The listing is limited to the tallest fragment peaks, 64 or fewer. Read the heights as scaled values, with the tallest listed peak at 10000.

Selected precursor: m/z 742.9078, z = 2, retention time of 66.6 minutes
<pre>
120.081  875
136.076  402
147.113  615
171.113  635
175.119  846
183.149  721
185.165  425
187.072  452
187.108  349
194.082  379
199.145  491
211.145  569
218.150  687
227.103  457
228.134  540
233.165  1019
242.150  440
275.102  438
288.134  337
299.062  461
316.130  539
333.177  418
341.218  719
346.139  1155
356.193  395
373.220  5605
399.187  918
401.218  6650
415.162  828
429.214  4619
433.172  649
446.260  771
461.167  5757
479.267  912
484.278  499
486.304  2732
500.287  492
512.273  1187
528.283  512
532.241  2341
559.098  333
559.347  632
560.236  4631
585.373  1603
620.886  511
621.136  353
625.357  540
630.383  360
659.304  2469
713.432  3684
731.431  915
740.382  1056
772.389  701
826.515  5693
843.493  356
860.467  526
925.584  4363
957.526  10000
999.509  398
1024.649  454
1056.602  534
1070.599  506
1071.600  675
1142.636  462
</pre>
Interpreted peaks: immonium Y 136.076; y1 175.119; LP-CO internal 183.149; AD internal 187.072; VV internal 199.145; LP internal 211.145; QV internal 228.134; IQ internal 242.150; b2 275.102; VIQ internal 341.218; b3 346.139; y3-NH3 356.193; y3 373.220; a4 433.172; b4 461.167; y4 486.304; a5 532.241; b5 560.236; y5 585.373; b6 659.304; y6 713.432; b7 772.389; y7 826.515; y8 925.584; b9 999.509; y9 1024.649
Possible identities:
- (pyro)-QYADVVIQVLPTR (confidence 99%)
Elemental formula: C68H109N17O20 | Error: -1.6 ppm | Share of listed intensity explained: 53% | Bond coverage: 10 of 12 | Species: Synechocystis sp. | Precursor neutral mass: 1483.801 Da

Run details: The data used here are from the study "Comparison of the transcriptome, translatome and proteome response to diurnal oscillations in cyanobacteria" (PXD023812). This sample is of Synechocystis sp. PCC 6803 substr. GT-I origin. Recorded for this sample: strain: PCC 6803 substrain GT-I; material: cells; medium: BG-11; setting: turbidostat photobioreactor, artificial day-night light regime, 7% CO2. The protease used was trypsin. Run on Q Exactive HF, fragmented with HCD.